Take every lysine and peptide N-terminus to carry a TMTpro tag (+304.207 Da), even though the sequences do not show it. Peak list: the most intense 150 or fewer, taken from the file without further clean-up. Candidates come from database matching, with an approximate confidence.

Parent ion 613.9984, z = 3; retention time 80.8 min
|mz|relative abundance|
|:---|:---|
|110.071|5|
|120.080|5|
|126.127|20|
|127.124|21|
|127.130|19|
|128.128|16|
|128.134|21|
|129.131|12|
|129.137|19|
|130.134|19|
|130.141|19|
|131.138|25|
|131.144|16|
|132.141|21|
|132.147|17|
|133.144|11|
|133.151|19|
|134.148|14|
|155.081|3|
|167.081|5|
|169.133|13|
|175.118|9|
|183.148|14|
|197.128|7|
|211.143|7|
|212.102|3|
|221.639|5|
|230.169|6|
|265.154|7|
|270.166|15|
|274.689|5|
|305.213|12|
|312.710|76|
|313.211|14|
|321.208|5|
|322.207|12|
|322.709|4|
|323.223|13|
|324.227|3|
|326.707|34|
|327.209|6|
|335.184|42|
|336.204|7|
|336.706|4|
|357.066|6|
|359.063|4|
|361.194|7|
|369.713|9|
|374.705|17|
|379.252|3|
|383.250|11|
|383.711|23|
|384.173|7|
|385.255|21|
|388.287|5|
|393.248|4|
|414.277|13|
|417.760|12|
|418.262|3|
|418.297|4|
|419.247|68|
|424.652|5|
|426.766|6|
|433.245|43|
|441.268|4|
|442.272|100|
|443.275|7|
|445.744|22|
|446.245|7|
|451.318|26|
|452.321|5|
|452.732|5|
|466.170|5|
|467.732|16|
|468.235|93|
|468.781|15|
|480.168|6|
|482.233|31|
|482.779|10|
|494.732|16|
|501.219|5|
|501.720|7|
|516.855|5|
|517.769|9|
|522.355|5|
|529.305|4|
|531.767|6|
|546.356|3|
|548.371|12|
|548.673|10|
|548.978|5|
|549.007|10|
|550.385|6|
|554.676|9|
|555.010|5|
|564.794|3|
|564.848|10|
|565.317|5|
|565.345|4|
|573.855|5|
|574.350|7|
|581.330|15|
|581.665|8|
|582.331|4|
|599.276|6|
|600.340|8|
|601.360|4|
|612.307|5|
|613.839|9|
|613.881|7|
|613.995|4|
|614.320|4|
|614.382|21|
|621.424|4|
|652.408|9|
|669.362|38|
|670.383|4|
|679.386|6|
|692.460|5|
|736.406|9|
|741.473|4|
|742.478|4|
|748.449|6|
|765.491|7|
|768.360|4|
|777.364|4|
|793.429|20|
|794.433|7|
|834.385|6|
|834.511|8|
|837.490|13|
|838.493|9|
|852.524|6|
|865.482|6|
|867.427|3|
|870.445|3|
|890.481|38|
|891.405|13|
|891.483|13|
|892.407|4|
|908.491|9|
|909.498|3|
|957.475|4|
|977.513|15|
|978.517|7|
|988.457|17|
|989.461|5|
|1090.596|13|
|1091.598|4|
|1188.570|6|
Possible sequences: {"HPLLSPGGPQS[Phospho]PLR": 0.90}
PTMs: phosphorylation on S11; Theoretical neutral mass: 1838.9729 Da; Error: +0.3 ppm; Intensity explained: 45%; Backbone bonds with an ion: 10 of 13; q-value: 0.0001; Neutral mass: 1838.973 Da
Peak annotations: y1 175.118; y3 385.255; y6 777.364; y7 834.385; y8 891.405; y9 988.457; y9++ 494.732; y11 1188.570; b1 442.272; b1++ 221.639; b2++ 270.166; b3 652.408; b3++ 326.707; b4 765.491; b4++ 383.250; b5 852.524; b5++ 426.766; y6-H3PO4 679.386; y7-H3PO4 736.406; y8-H3PO4 793.429; y9-H3PO4 890.481; y9-H3PO4++ 445.744; y10-H3PO4 977.513; y11-H3PO4 1090.596; b5-H2O 834.511; b5-H2O++ 417.760; a1 414.277; prec+++ 613.995; internal PGG 212.102; internal PLL 324.227; imm. H 110.071; tag ion 305.213; reporter 126.127; reporter 127.124; reporter 127.130; reporter 128.128; reporter 128.134; reporter 129.131; reporter 129.137; reporter 130.134; reporter 130.141; reporter 131.138; reporter 131.144; reporter 132.141; reporter 132.147; reporter 133.144; reporter 133.151; reporter 134.148; b3++ M+1 327.209; b5-H2O++ M+1 418.262; b1 M+1 443.275; y9-H3PO4++ M+1 446.245; y8-H3PO4 M+1 794.433; y9-H3PO4 M+1 891.483; y8 M+1 892.407; y10-H3PO4 M+1 978.517; y9 M+1 989.461; y11-H3PO4 M+1 1091.598

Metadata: Sample conditions: fraction: 1. Proteolytic enzyme: trypsin. The data were collected using HCD fragmentation.